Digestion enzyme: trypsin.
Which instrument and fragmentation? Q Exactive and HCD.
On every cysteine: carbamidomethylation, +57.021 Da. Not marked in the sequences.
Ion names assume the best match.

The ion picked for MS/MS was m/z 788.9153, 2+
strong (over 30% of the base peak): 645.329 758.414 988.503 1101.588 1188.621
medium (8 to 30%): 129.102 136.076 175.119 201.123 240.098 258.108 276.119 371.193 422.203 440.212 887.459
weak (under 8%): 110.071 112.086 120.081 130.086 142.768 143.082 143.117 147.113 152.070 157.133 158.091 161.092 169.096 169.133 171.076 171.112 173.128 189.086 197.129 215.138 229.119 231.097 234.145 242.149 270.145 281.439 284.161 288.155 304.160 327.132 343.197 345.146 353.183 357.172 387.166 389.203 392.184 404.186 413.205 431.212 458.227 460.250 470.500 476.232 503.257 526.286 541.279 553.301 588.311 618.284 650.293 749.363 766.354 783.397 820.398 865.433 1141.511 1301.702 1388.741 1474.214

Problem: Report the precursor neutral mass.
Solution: 1575.816 Da = 2 × (m/z − 1.00728).

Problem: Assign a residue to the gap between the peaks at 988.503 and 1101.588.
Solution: Delta = 113.085; match: leucine or isoleucine (L/I) (residue mass 113.084).

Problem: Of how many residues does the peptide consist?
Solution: 15 residues in total.

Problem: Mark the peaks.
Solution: 175.119 [y1 +R], 304.160 [y2 +E], 460.250 [y4 +GV], 588.311 [y5 +Q], 645.329 [y6 +G], 758.414 [y7 +I], 887.459 [y8 +E], 988.503 [y9 +T], 1101.588 [y10 +I], 1188.621 [y11 +S], 1301.702 [y12 +L], 1388.741 [y13 +S], 189.086 [b2 +TS], 276.119 [b3 +S], 389.203 [b4 +L], 476.232 [b5 +S], 158.091 [y1-NH3], 171.076 [b2-H2O], 258.108 [b3-H2O], 371.193 [b4-H2O], 458.227 [b5-H2O], 161.092 [a2], 143.117 [int IG-CO], 171.112 [int IG], 173.128 [int SL-CO], 197.129 [int IT-H2O], 201.123 [int SL], 215.138 [int IT], 229.119 [int VE], 231.097 [int TE], 270.145 [int SSL-H2O], 288.155 [int SSL], 431.212 [int SITE], 112.086 [imm R-NH3]

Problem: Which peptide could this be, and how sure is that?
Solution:
- TSSLSITEIGQGVER, probability 99%

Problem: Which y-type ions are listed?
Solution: y1, y2, y4, y5, y6, y7, y8, y9, y10, y11, y12 and y13.